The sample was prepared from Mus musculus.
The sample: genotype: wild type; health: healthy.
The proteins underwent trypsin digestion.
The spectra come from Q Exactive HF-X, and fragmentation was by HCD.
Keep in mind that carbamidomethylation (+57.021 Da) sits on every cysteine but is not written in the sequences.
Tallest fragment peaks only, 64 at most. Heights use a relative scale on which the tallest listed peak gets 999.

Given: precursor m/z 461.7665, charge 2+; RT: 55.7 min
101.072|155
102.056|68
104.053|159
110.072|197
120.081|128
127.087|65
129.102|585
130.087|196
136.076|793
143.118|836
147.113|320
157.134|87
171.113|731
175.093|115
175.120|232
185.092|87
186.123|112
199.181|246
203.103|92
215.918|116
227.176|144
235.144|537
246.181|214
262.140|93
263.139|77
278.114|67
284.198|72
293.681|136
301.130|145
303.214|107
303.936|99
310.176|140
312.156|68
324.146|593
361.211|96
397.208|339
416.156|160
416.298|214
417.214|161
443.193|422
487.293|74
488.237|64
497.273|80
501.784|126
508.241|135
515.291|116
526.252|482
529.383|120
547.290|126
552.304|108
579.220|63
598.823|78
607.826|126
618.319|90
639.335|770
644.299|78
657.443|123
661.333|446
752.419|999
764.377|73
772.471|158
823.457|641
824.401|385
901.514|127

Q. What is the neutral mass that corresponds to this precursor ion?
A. Evaluating 2 × (m/z − 1.00728) gives 921.518 Da.

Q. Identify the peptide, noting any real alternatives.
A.
1. VAIIESYK | 99%

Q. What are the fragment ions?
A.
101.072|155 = none
102.056|68 = imm. E
104.053|159 = none
110.072|197 = none
120.081|128 = none
127.087|65 = none
129.102|585 = y1-H2O
130.087|196 = y1-NH3
136.076|793 = imm. Y
143.118|836 = a2
147.113|320 = y1
157.134|87 = none
171.113|731 = b2
175.093|115 = none
175.120|232 = none
185.092|87 = none
186.123|112 = none
199.181|246 = int II-CO
203.103|92 = none
215.918|116 = none
227.176|144 = int II
235.144|537 = none
246.181|214 = none
262.140|93 = none
263.139|77 = none
278.114|67 = none
284.198|72 = b3
293.681|136 = none
301.130|145 = none
303.214|107 = none
303.936|99 = none
310.176|140 = y2
312.156|68 = none
324.146|593 = none
361.211|96 = none
397.208|339 = y3
416.156|160 = none
416.298|214 = none
417.214|161 = none
443.193|422 = none
487.293|74 = none
488.237|64 = none
497.273|80 = none
501.784|126 = none
508.241|135 = y4-H2O
515.291|116 = none
526.252|482 = y4
529.383|120 = none
547.290|126 = none
552.304|108 = none
579.220|63 = none
598.823|78 = none
607.826|126 = none
618.319|90 = none
639.335|770 = y5
644.299|78 = none
657.443|123 = none
661.333|446 = none
752.419|999 = y6
764.377|73 = none
772.471|158 = none
823.457|641 = y7
824.401|385 = none
901.514|127 = none
Likely also present: VGKETVQTTEDQILKR, charge 4, m/z 462.01; its peaks: 175.12 is y1, 303.21 is y2, 416.30 is y3, 529.38 is y4, 657.44 is y5, 772.47 is y6, 901.51 is y7